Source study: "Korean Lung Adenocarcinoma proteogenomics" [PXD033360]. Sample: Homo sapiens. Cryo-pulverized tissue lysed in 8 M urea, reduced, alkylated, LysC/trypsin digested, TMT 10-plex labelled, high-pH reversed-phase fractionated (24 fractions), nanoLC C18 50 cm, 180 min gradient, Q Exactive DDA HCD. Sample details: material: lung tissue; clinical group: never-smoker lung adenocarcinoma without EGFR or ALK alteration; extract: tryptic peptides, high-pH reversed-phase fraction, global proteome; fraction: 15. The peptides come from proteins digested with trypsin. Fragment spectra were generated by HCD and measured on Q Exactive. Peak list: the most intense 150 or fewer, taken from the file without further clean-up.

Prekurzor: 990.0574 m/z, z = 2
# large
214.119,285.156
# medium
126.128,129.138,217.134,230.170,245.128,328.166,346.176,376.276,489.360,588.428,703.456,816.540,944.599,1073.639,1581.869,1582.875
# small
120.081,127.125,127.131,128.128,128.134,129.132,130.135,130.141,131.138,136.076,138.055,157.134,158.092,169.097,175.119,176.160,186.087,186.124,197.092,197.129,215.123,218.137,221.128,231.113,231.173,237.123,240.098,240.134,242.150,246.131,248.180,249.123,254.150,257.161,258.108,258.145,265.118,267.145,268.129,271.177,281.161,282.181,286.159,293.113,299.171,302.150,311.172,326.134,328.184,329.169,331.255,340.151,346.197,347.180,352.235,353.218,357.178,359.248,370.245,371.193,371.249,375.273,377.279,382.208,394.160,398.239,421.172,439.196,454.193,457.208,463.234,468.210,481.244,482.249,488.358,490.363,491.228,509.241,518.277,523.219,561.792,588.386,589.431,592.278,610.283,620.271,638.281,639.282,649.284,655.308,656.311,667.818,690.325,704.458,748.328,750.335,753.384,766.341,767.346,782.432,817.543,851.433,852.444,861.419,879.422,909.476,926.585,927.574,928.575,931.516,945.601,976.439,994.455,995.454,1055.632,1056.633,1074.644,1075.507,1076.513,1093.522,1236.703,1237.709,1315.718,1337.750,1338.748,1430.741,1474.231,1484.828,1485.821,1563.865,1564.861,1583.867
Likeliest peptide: VNAIPFTYEQLDVLK(tmt)
How sure: 99%
Chemical formula: C90[13C]4H148N19[15N]O26
Calculated monoisotopic mass: 1978.0978 Da
Precursor error: +1.2 ppm
Intensity explained: 89%
Bonds covered: 13 of 14
From protein: Mesothelin (MSLN, Q13421)
Position in protein: 339-353
Residues whose order the peaks leave open: V1-N2
Peak identities:
b2: 214.119
b3: 285.156
y1: 376.276
reporter ion: 129.138
y3: 588.428
y2: 489.360
y4: 703.456
reporter ion: 126.128
y11: 1581.869
internal-PFT: 346.176
y11 iso1: 1582.875
intact tag: 230.170
internal-PF: 245.128
y5: 816.540
internal-PF-CO: 217.134
y7: 1073.639
internal-PFT-H2O: 328.166
y6: 944.599
b3 iso1: 286.159
y4 iso1: 704.458
y8: 1236.703
y3 iso1: 589.431
b2-NH3: 197.092
b2 iso1: 215.123
internal-TY-CO: 237.123
y6-NH3: 927.574
y8 iso1: 1237.709
y2 iso1: 490.363
internal-PFTYE: 638.281
y6 iso1: 945.601
internal-PFTYEQ: 766.341
internal-NA: 186.087
y9: 1337.750
internal-TY: 265.118
b3-H2O: 267.145
a4: 370.245
y7 iso1: 1074.644
reporter ion: 129.132
y9 iso1: 1338.748
reporter ion: 131.138
y5 iso1: 817.543
y1 iso1: 377.279
a2: 186.124
internal-PFTY: 509.241
imm. F: 120.081
reporter ion: 130.141
imm. Y: 136.076
y11 iso2: 1583.867
internal-FT: 249.123
internal-YE: 293.113
y11-H2O iso1: 1564.861
reporter ion: 128.128
y7-H2O: 1055.632
internal-YEQ: 421.172
internal-TYE: 394.160
internal-NAI: 299.171
y11-H2O: 1563.865
y6-NH3 iso1: 928.575
reporter ion: 127.131
reporter ion: 128.134
reporter ion: 130.135
internal-PFT iso1: 347.180
internal-EQ-H2O: 240.098
internal-EQ: 258.108
reporter ion: 127.125
internal-QLD: 357.178
internal-NA-CO: 158.092
internal-PFTYEQ iso1: 767.346
a3: 257.161
y6-H2O: 926.585
b4: 398.239
internal-PF iso1: 246.131
internal-PFT-H2O iso1: 329.169
internal-FT-H2O: 231.113
y10: 1484.828
internal-PF-CO iso1: 218.137
internal-PFTYE iso1: 639.282
y11-H2O 2+: 782.432
y14-H2O 2+: 931.516
b3-NH3: 268.129
internal-LDV: 328.184
internal-QL: 242.150
intact tag iso1: 231.173
y7-H2O iso1: 1056.633
y1-NH3: 359.248
a4 iso1: 371.249
internal-EQL: 371.193
internal-FT-CO: 221.128
internal-AIP: 282.181